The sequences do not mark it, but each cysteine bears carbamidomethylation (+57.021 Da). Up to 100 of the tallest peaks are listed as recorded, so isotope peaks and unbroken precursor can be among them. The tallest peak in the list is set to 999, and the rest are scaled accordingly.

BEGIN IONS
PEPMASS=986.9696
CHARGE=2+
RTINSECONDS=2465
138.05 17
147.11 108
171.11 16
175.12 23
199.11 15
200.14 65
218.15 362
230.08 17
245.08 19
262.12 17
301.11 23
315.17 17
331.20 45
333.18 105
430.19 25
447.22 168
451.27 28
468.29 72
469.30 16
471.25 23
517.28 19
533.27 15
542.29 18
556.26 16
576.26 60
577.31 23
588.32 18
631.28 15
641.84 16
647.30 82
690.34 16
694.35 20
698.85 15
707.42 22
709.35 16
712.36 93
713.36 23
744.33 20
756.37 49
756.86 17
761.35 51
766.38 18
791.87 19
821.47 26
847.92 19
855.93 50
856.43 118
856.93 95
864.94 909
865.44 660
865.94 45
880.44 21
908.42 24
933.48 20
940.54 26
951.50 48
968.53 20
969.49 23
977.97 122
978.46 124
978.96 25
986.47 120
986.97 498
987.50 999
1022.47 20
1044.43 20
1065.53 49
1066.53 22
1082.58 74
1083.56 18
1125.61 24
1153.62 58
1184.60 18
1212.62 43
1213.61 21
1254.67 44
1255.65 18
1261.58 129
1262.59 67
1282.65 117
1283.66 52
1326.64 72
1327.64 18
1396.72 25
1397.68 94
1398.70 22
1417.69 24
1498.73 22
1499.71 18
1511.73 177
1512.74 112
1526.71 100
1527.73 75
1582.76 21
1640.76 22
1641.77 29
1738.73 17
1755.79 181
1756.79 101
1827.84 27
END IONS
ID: EDPTLRPAANFNAENDAK
Reliability: secure, 99%
Modifications: none; Formula: C83H129N25O31; Calculated mass: 1971.9286 Da; Error: -2.0 ppm; Matched intensity: 67%; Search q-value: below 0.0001; Protein's organism: Dreissena polymorpha; Precursor neutral mass: 1971.925 Da
Annotated peaks: y1 = 147.11 | y2 = 218.15 | y3 = 333.18 | y4 = 447.22 | y5 = 576.26 | y6 = 647.30 | y7 = 761.35 | y8 = 908.42 | y9 = 1022.47 | y12 = 1261.58 | y13 = 1417.69 | y13++ = 709.35 | y16++ = 864.94 | b2 = 245.08 | b5 = 556.26 | b6 = 712.36 | b8 = 880.44 | b9 = 951.50 | b10 = 1065.53 | b10++ = 533.27 | b11 = 1212.62 | b12 = 1326.64 | b13 = 1397.68 | b14 = 1526.71 | b15 = 1640.76 | b16 = 1755.79 | y2-H2O = 200.14 | y3-H2O = 315.17 | y4-NH3 = 430.19 | y16-H2O++ = 855.93 | y16-NH3++ = 856.43 | b6-H2O = 694.35 | b9-H2O = 933.48 | b13-H2O++ = 690.34 | b16-NH3 = 1738.73 | a11 = 1184.60 | a14 = 1498.73 | precursor-H2O++ = 977.97 | precursor-NH3++ = 978.46 | precursor++ = 986.97 | int. PT-CO = 171.11 | int. PT = 199.11 | int. ND = 230.08 | int. NF = 262.12 | int. NDA = 301.11 | int. PTLR = 468.29 | int. PTLR isotope = 469.30 | b6 isotope = 713.36 | y16-NH3++ isotope = 856.93 | y16++ isotope = 865.44 | y16++ 2nd isotope = 865.94 | precursor-NH3++ isotope = 978.96 | b10 isotope = 1066.53 | y12 isotope = 1262.59 | b12 isotope = 1327.64 | b15 isotope = 1641.77 | b16 isotope = 1756.79

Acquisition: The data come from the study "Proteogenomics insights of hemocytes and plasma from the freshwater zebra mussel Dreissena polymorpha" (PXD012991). The sample was taken from Dreissena polymorpha. Proteins were proteolysed with trypsin. What were the spectra measured on? Q Exactive.